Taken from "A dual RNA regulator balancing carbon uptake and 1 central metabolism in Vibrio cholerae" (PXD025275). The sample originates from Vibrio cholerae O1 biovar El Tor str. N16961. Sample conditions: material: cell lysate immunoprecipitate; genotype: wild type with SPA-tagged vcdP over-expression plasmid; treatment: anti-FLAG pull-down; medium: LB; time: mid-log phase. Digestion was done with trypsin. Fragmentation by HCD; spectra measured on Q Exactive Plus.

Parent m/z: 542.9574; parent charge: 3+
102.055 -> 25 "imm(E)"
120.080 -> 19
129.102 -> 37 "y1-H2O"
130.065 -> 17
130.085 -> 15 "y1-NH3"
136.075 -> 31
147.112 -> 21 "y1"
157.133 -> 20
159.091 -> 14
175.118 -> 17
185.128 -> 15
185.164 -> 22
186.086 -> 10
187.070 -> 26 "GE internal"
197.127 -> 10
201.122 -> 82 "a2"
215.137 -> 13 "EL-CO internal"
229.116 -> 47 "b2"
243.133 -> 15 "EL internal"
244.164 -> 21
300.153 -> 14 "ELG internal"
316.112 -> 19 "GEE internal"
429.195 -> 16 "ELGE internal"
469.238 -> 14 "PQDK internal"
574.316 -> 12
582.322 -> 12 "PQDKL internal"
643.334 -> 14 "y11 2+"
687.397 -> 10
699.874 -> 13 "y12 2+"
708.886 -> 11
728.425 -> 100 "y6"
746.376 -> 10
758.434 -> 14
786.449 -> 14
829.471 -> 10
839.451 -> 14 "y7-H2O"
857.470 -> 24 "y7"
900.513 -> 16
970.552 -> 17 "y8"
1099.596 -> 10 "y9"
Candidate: VELGEELEPQDKLK
Confidence: near certain
Molecular formula: C71H119N17O26
Mass error: -0.5 ppm
Explained intensity: 65%
Cleavages seen: 7 of 13
Taxon: Vibrio cholerae